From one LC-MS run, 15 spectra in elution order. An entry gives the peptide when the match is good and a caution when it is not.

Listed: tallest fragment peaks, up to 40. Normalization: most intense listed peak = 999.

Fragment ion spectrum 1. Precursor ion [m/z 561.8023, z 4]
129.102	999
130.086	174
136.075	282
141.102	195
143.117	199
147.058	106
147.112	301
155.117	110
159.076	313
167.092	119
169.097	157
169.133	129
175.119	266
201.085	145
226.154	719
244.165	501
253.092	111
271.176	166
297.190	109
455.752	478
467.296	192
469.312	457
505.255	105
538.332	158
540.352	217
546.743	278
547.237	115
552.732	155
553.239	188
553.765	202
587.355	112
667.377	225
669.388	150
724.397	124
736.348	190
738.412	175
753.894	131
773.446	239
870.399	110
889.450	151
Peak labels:
- y1 +K, 147.112
- y2 +P, 244.165
- y4 +PK, 469.312
- y5 +A, 540.352
- y6 +E, 669.388
- y13^2, 753.894
- y16^2 +AEA, 889.450
- b3 +KAA, 271.176
- b5 +PV, 467.296
- b6 +A, 538.332
- b7 +E, 667.377
- b8 +A, 738.412
- y1-H2O, 129.102
- y1-NH3, 130.086
- y2-H2O, 226.154
- int. APK, 297.190
Possible identities:
- KAAPVAEAPKPAEEE[Carbamidomethyl]EAPKPK, outside chance, 20%
- KAAPVAEAPKPAE[Carbamidomethyl]EEEAPKPK, outside chance, 20%
- KAAPVAEAPKPAEE[Carbamidomethyl]EEAPKPK, outside chance, 20%
Localization is not certain.

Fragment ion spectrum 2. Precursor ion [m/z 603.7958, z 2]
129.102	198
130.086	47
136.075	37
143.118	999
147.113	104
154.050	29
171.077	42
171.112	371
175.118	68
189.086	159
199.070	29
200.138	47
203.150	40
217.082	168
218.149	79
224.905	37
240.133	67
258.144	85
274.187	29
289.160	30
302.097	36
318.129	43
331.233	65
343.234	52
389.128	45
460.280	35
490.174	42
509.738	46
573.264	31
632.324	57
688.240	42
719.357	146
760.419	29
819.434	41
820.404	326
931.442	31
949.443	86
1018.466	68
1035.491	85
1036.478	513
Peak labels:
- y1 +K, 147.113
- y2 +A, 218.149
- y3 +L, 331.233
- y4 +E, 460.280
- y5 +D[Carbamidomethyl], 632.324
- y6 +S, 719.357
- y7 +T, 820.404
- y8 +E, 949.443
- y9 +S, 1036.478
- b2 +AV, 171.112
- b3 +S, 258.144
- y1-H2O, 129.102
- y1-NH3, 130.086
- y2-H2O, 200.138
- y8-H2O, 931.442
- y9-H2O, 1018.466
- y9-H2O^2, 509.738
- b3-H2O, 240.133
- a2, 143.118
- int. TS-H2O, 171.077
- int. TS, 189.086
- int. SE-H2O, 199.070
- int. SE, 217.082
- int. D[Carbamidomethyl]E, 302.097
- int. SET, 318.129
- int. SD[Carbamidomethyl]E, 389.128
- int. ETSD[Carbamidomethyl], 490.174
Possible identities:
- AVSETSD[Carbamidomethyl]ELAK, favoured, 65%
- AVSETSDE[Carbamidomethyl]LAK, outside chance, 10%
Localization is not certain.

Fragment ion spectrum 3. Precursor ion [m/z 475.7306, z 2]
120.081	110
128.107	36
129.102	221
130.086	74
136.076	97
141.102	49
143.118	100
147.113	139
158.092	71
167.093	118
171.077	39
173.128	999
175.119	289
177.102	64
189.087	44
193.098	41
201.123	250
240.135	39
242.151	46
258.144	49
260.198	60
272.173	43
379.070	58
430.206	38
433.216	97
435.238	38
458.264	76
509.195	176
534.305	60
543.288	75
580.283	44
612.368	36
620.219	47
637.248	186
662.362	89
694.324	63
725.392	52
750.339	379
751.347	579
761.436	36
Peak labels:
- y1 +R, 175.119
- y3 +C[Propionamide]C[Carbamidomethyl], 509.195
- y4 +Q, 637.248
- y5 +L, 750.339
- b2 +SI, 201.123
- y1-NH3, 158.092
- a2, 173.128
- int. LQ, 242.151
Possible identities:
- SILQC[Propionamide]C[Carbamidomethyl]R, probable, 90%
Elemental formula: C37H67N13O12S2 | Explained intensity: 47% | Source protein: Probable voltage-gated potassium channel subunit beta (KAB1, O23016)

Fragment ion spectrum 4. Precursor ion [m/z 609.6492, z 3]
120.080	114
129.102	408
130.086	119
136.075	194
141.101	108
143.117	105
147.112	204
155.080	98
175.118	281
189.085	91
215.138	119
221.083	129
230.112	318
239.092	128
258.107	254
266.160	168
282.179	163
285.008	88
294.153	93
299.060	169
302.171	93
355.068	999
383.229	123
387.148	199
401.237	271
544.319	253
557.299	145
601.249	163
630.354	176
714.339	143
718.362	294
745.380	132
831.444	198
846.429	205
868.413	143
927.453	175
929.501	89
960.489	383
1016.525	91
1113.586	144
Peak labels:
- y1 +R, 175.118
- y5, 630.354
- y6 +D, 745.380
- y7 +T, 846.429
- y9 +GL, 1016.525
- y10 +P, 1113.586
- y10^2, 557.299
- b6, 714.339
- b8 +PG, 868.413
Possible identities:
- KGEND[Carbamidomethyl]LPGLTDTEKPR, uncertain, 40%
- KGE[Carbamidomethyl]NDLPGLTDTEKPR, outside chance, 35%
Localization is not certain.

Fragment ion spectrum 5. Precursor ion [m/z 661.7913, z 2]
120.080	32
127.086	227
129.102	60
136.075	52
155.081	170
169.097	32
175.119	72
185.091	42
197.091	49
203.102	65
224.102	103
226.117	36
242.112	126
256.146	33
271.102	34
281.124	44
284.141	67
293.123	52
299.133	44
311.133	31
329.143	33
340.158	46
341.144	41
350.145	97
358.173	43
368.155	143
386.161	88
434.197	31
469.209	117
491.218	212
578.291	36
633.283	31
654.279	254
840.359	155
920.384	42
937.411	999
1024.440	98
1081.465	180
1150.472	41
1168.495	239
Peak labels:
- y1 +R, 175.119
- y3 +SD[Carbamidomethyl], 434.197
- y4 +G, 491.218
- y5 +Y, 654.279
- y6 +W, 840.359
- y7 +P, 937.411
- y7^2, 469.209
- y8 +S, 1024.440
- y9 +G, 1081.465
- y10 +S, 1168.495
- y11^2 +P, 633.283
- b2 +GP, 155.081
- b3 +S, 242.112
- b4 +G, 299.133
- b5 +S, 386.161
- y7-NH3, 920.384
- b3-H2O, 224.102
- b4-H2O, 281.124
- b5-H2O, 368.155
- a2, 127.086
- int. PS, 185.091
- int. PSGS, 329.143
- immonium Y, 136.075
Possible identities:
- GPSGSPWYGSD[Carbamidomethyl]R, favoured, 75%

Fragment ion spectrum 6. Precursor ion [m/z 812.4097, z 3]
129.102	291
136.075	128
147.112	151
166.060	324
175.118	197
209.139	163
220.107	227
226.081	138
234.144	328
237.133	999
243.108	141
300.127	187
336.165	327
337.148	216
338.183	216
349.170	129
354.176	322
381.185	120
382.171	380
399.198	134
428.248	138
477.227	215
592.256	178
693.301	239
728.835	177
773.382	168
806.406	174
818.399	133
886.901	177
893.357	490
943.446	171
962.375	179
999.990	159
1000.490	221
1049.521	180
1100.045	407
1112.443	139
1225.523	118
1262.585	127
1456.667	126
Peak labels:
- y1 +R, 175.118
- y7, 818.399
- y11, 1262.585
- y12 +H[Carbamidomethyl], 1456.667
- y12^2, 728.835
- y15^2 +STQ, 886.901
- y16^2 +I, 943.446
- y17^2 +L, 999.990
- y18^2 +V, 1049.521
- y19^2 +T, 1100.045
- b2 +VH, 237.133
- b3 +T, 338.183
- a2, 209.139
- p-H2O^3, 806.406
- y17^2 isotope, 1000.490
Possible identities:
- VHTVLISTQH[Carbamidomethyl]DETVTNDEIAR, uncertain, 40%

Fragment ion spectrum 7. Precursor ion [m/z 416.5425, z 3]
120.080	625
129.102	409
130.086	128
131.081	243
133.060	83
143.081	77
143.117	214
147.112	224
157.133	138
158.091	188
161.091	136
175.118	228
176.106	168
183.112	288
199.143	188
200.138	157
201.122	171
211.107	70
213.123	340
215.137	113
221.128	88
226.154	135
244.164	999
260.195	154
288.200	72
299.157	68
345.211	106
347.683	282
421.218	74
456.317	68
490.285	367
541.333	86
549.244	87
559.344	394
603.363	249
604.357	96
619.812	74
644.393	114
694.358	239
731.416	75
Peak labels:
- y1 +R, 175.118
- y4^2 +H[Carbamidomethyl]VE, 299.157
- y5 +P, 694.358
- y5^2, 347.683
- y6^2 +F, 421.218
- y1-NH3, 158.091
- a2, 221.128
- immonium F, 120.080
Possible identities:
- FTSAFPH[Carbamidomethyl]VER, outside chance, 30%
- FTSAFPHVE[Carbamidomethyl]R, outside chance, 10%
Localization is not certain.

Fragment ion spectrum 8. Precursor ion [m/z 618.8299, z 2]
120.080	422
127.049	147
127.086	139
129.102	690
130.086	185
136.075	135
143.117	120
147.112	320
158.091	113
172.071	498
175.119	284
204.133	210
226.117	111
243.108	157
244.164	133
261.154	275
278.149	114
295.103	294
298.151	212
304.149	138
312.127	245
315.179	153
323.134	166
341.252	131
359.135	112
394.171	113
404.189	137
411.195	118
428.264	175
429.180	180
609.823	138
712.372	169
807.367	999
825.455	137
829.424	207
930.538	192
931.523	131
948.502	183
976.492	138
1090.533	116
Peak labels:
- y1 +K, 147.112
- y2 +G, 204.133
- y3 +G, 261.154
- b8, 829.424
- b9 +F, 976.492
- b11 +GG, 1090.533
- y1-H2O, 129.102
- y1-NH3, 130.086
- a9, 948.502
- p-H2O^2, 609.823
- immonium F, 120.080
Possible identities:
- [Carbamidomethyl]-RPVGASFGFGGK, outside chance, 25%

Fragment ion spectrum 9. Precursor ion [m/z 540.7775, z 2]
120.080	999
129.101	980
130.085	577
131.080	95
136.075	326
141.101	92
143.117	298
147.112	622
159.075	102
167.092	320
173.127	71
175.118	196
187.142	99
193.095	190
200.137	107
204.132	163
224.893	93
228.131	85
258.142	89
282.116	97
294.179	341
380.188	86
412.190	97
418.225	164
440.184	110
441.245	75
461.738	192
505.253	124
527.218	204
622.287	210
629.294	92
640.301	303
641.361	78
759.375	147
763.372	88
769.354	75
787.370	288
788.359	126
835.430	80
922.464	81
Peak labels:
- y1 +K, 147.112
- y2 +F, 294.179
- y3 +F, 441.245
- y5 +SL, 641.361
- y6 +H[Carbamidomethyl], 835.430
- y6^2, 418.225
- y7 +S, 922.464
- y7^2, 461.738
- y8^2 +S, 505.253
- b2 +AS, 159.075
- b4 +SH[Carbamidomethyl], 440.184
- b5 +S, 527.218
- b6 +L, 640.301
- b7 +F, 787.370
- y1-H2O, 129.101
- y1-NH3, 130.085
- b6-H2O, 622.287
- b7-H2O, 769.354
- a2, 131.080
- a4, 412.190
- a7, 759.375
- int. SH[Carbamidomethyl], 282.116
- immonium F, 120.080
Possible identities:
- ASSH[Carbamidomethyl]SLFFK, probable, 90%
Elemental formula: C50H73N13O14 | Explained intensity: 71%

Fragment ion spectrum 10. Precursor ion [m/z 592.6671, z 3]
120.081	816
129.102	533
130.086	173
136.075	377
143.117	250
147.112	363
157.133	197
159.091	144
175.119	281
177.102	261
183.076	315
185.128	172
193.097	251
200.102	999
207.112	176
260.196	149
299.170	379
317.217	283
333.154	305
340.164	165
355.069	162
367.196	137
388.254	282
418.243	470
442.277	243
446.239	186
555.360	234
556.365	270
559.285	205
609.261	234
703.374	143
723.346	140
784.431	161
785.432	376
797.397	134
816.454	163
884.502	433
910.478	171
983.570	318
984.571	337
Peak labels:
- y1 +R, 175.119
- y7, 797.397
- y8 +I, 910.478
- b2 +IA, 185.128
- a2, 157.133
Possible identities:
- IAIQAGAAGIIVSNH[Carbamidomethyl]GAR, outside chance, 35%

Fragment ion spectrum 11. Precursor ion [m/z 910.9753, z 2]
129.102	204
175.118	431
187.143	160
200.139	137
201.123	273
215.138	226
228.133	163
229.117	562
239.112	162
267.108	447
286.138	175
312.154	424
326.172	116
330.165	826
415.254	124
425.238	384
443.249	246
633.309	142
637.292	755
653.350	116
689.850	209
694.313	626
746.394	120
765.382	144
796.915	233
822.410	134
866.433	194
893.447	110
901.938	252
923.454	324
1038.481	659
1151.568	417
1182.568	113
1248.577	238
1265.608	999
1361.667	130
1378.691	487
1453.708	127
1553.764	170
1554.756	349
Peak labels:
- y1 +R, 175.118
- y5, 694.313
- y6 +K, 822.410
- y7 +T, 923.454
- y8 +D, 1038.481
- y9 +L, 1151.568
- y10 +N, 1265.608
- y10^2, 633.309
- y11 +L, 1378.691
- y11^2, 689.850
- y12^2 +L, 746.394
- y13^2 +T, 796.915
- b2 +VE, 229.117
- b3 +T, 330.165
- b4 +L, 443.249
- y10-NH3, 1248.577
- y11-NH3, 1361.667
- b3-H2O, 312.154
- b4-H2O, 425.238
- b6-NH3, 653.350
- a2, 201.123
- a4, 415.254
- int. TL-CO, 187.143
- int. LN-CO, 200.139
- int. TL, 215.138
- int. LN, 228.133
Possible identities:
- VETLLNLDTKPYSD[Carbamidomethyl]R, uncertain, 40%
- VETLLNLD[Carbamidomethyl]TKPYSDR, outside chance, 30%
Localization is not certain.

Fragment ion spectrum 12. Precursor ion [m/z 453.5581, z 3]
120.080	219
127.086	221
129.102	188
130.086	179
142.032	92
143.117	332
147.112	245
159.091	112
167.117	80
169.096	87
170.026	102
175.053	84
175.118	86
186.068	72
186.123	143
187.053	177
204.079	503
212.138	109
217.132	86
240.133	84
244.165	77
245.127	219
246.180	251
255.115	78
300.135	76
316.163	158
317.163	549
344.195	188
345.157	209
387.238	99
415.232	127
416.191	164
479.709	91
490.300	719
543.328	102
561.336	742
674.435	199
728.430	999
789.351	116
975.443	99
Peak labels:
- y1 +R, 175.118
- y6, 789.351
- y7 +W, 975.443
- y7-NH3^2, 479.709
- a2, 143.117
- immonium F, 120.080
- immonium W, 159.091
Possible identities:
- GLNVWDGFTH[Carbamidomethyl]R, outside chance, 25%
- GLNVWD[Carbamidomethyl]GFTHR, outside chance, 10%
Localization is not certain.

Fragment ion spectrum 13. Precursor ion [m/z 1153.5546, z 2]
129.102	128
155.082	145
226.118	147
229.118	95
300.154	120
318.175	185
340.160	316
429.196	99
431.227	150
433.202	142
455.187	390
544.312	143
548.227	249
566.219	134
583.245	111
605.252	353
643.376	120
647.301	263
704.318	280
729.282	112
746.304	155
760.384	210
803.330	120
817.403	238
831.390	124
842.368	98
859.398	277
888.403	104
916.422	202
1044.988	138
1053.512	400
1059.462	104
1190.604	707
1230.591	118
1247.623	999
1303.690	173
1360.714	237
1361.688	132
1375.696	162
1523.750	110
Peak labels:
- y3 +NGK, 318.175
- y4 +D, 433.202
- y5 +D[Carbamidomethyl], 605.252
- y6 +V, 704.318
- y7 +I, 817.403
- y11, 1247.623
- y12 +L, 1360.714
- y13 +Y, 1523.750
- y19^2, 1053.512
- b10, 1059.462
- y1-H2O, 129.102
- y11-NH3, 1230.591
- y19-NH3^2, 1044.988
- int. PGA, 226.118
- int. PGAN, 340.160
- int. PSFV, 431.227
- int. PGAND, 455.187
- int. PSFVI, 544.312
- int. PGANDQ, 583.245
- int. PSFVIV, 643.376
Possible identities:
- AEPGANDQYLPSFVIVD[Carbamidomethyl]DNGK, uncertain, 40%

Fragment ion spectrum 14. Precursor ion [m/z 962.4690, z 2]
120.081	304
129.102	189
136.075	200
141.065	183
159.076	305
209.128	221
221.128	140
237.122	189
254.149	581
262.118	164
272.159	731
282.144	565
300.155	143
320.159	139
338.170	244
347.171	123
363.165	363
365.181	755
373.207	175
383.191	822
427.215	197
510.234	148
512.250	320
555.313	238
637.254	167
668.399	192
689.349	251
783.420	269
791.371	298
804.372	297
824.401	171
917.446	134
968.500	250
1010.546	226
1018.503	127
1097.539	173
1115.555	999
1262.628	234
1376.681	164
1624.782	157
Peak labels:
- y6, 689.349
- y7 +D, 804.372
- y9 +TI, 1018.503
- y10 +P, 1115.555
- y11 +F, 1262.628
- y14 +TFN, 1624.782
- b2 +E[Carbamidomethyl]I, 300.155
- y10-H2O, 1097.539
- b2-H2O, 282.144
- b3-H2O, 383.191
- b6-H2O, 791.371
- a1, 159.076
- a2, 272.159
- a3, 373.207
- int. FN, 262.118
- int. TFN, 363.165
- int. PTID, 427.215
- int. TFNF, 510.234
- int. PTIDK, 555.313
- int. PTIDKL, 668.399
- immonium F, 120.081
Possible identities:
- E[Carbamidomethyl]ITFNFPTIDKLDGQE, uncertain, 40%
- [Carbamidomethyl]-EITFNFPTIDKLDGQE, outside chance, 30%
Localization is not certain.

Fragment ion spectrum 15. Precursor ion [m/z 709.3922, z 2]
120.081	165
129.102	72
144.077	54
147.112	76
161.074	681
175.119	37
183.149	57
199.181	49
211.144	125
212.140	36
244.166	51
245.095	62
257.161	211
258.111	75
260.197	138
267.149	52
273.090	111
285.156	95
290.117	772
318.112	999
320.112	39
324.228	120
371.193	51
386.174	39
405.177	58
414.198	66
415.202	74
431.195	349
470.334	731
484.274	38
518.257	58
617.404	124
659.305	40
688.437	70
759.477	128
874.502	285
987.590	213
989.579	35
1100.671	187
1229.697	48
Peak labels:
- y1 +K, 147.112
- y2 +L, 260.197
- y4 +PL, 470.334
- y5 +F, 617.404
- y6 +A, 688.437
- y7 +A, 759.477
- y8 +D, 874.502
- y9 +I, 987.590
- y10 +L, 1100.671
- b2 +[Carbamidomethyl]-ME, 318.112
- b3 +L, 431.195
- b5 +ID, 659.305
- y1-H2O, 129.102
- a1, 161.074
- a2, 290.117
- int. PL-CO, 183.149
- int. PL, 211.144
- int. DAA, 258.111
- int. PLL, 324.228
- int. IDAA, 371.193
- int. DAAF, 405.177
- immonium F, 120.081
Possible identities:
- [Carbamidomethyl]-MELIDAAFPLLK, uncertain, 60%
- ME[Carbamidomethyl]LIDAAFPLLK, outside chance, 10%
- M[Carbamidomethyl]ELIDAAFPLLK, outside chance, 5%
Localization is not certain.

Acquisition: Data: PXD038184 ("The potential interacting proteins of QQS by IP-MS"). Organism: Arabidopsis thaliana. The study looks for proteins that interact with QQS during Arabidopsis pollen development. Anther proteins from wild type and from plants overexpressing tagged QQS (35S:QQS-Flag or 35S:QQS-GFP) at flower stages 12-15 were immunoprecipitated with anti-Flag or GFP-Trap beads and analysed by mass spectrometry. Conditions of this sample: material: anthers; time: flower stage 12-15; extract: immunoprecipitate. Protein cleavage by trypsin. Fragmentation by HCD; spectra measured on LTQ.